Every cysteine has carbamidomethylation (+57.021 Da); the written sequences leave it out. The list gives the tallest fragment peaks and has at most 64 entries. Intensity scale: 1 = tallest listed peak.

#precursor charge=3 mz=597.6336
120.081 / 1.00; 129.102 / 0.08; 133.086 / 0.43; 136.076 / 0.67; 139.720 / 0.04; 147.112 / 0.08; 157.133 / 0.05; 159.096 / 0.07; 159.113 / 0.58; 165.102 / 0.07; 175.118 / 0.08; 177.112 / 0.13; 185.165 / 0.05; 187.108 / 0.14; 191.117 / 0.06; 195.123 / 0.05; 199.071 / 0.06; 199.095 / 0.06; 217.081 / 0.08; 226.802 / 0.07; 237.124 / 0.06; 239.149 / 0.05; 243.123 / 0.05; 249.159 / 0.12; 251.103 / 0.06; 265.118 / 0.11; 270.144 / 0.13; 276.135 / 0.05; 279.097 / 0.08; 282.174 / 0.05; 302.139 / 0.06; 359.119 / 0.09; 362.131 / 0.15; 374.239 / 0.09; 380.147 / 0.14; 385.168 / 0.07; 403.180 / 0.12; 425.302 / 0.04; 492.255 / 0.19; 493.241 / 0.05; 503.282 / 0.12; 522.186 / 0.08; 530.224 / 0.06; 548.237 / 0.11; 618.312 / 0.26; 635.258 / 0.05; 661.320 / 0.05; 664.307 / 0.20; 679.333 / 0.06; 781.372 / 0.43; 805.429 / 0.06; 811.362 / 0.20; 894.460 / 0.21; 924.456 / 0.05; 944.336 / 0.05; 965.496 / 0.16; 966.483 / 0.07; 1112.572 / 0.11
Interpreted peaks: {"147.11": "y1", "374.24": "y3", "503.28": "y4", "618.31": "y5", "781.37": "y6", "894.46": "y7", "965.50": "y8", "1112.57": "y9", "187.11": "b2", "302.14": "b3", "403.18": "b4", "679.33": "b6", "129.10": "y1-H2O", "385.17": "b4-H2O", "548.24": "b5-H2O", "661.32": "b6-H2O", "159.11": "a2", "199.07": "internal-DT-H2O", "217.08": "internal-DT", "237.12": "internal-TY-CO", "251.10": "internal-YD-CO", "265.12": "internal-TY", "279.10": "internal-YD", "359.12": "internal-DEN", "380.15": "internal-DTY", "522.19": "internal-YDEN", "120.08": "Imm-F", "136.08": "Imm-Y"}
Proposed sequence: SVDTYIFALYDENLK
ID confidence: fairly confident, 85%
Could also be: SVDTYLFALYDENLK, doubtful, 15%
The sequence fits with Ile and with Leu.
PTMs: none | Calculated monoisotopic mass: 1789.8774 Da | Bond coverage: 11 of 14 | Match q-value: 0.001 | Measured neutral mass: 1789.879 Da | Order not shown by the fragments: S1-V2, Y5-I6, N13-L14

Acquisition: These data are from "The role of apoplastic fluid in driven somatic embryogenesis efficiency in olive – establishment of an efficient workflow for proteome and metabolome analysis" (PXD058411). The analysed material came from Olea europaea subsp. europaea. The sample: strain: cultivar Galega vulgar, embryogenic line; material: conditioned culture medium (secretome). Enzyme: trypsin. The measurements were made on Orbitrap Exploris 240.